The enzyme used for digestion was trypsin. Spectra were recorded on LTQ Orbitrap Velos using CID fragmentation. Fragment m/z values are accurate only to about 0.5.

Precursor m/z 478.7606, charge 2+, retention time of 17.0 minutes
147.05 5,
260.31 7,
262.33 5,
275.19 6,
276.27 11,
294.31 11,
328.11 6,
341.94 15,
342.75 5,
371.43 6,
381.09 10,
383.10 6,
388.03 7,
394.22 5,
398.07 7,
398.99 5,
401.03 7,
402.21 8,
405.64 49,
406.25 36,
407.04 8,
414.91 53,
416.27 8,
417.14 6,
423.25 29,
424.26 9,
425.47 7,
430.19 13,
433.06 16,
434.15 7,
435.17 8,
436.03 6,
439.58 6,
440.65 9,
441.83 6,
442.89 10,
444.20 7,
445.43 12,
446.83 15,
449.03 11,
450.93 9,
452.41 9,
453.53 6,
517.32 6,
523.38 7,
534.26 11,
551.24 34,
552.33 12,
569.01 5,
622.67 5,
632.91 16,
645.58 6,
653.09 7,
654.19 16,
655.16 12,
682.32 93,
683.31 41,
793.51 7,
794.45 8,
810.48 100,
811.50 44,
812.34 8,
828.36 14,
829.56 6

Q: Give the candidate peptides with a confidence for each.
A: RHEQMKK
How sure: 0.99

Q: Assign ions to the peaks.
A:
y1 147.05
y2 275.19
y3 406.25
b2 294.31
b3 423.25
b4 551.24
b5 682.32
b6 810.48
b6^2 405.64
y4-17 517.32
b4^2 or b2-18 276.27
y4 or b4-17 534.26
b3 M+1 424.26
b4 M+1 552.33
b5 M+1 683.31
b6 M+1 811.50

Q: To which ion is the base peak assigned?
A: The peak at m/z 810.48 is the ion b6, which here means the first 6 residues (RHEQMK), charge 1+.

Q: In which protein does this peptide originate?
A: Septin-7 (SEPTIN7, Q16181), residues 382 to 388.

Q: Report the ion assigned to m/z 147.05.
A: The ion at m/z 147.05 is y1, corresponding to the last residue (K), charge 1+.